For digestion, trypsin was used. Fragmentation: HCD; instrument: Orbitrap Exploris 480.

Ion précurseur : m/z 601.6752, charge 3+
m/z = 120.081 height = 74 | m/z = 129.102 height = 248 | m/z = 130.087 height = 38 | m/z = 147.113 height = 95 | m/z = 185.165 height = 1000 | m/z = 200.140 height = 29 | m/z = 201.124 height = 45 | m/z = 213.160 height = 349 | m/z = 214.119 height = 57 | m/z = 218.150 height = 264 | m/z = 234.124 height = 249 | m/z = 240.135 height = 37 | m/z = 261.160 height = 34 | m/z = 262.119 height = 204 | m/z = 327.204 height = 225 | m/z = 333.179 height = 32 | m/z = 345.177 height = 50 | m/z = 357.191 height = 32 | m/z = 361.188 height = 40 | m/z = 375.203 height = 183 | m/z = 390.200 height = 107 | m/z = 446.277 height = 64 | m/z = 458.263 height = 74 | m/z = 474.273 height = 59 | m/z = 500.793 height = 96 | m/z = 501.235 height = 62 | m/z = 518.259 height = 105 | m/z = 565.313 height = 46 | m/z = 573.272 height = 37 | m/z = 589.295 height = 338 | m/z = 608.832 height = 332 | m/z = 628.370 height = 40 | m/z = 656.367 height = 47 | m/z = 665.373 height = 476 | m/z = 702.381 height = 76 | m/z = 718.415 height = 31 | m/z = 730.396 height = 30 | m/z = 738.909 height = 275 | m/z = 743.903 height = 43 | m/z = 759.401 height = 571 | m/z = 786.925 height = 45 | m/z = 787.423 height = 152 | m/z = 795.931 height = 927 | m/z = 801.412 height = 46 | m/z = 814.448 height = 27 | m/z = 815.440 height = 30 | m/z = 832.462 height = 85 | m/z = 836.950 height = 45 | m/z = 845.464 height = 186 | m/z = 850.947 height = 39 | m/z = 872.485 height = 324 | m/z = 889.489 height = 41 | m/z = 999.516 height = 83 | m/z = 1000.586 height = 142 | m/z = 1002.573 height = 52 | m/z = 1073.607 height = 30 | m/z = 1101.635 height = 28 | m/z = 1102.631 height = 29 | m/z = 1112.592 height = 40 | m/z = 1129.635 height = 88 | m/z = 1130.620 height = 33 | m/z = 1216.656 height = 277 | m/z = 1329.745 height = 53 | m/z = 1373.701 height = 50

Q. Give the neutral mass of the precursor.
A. 1802.004 Da [(m/z − 1.00728) × 3].

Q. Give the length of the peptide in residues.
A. Length: 17 residues.

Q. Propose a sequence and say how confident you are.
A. LVNFLSEKLGIAQGDAK [99%]

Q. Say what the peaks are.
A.
ion	m/z
a2	185.17
y15(2+)	795.93
y8	759.40
y13(2+)	665.37
b2	213.16
y6	589.30
y12(2+)	608.83
y9	872.49
y12	1216.66
y14(2+)	738.91
y2	218.15
int NF-28	234.12
y1-18	129.10
b3	327.20
int NF	262.12
y16(2+)	845.46
int NFL	375.20
y15-17(2+)	787.42
y10	1000.59
y4	390.20
y5	518.26
y10(2+)	500.79
y1	147.11
y7	702.38
int LSEK	458.26
imm F	120.08
a4	446.28
y5-17	501.24
b4	474.27
int VN	214.12
y13	1329.75
int SEK	345.18
y11(2+)	565.31
y15-18(2+)	786.93
y16-17(2+)	836.95
y2-17	201.12
y11-17	1112.59
int VNF	361.19
y1-17	130.09
int FL	261.16
y3	333.18
y14-17(2+)	730.40
y2-18	200.14
b10+i	1102.63
b10	1101.64

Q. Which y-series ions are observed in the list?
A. y1, y2, y3, y4, y5, y6, y7, y8, y9, y10, y11, y12, y13, y14, y15 and y16.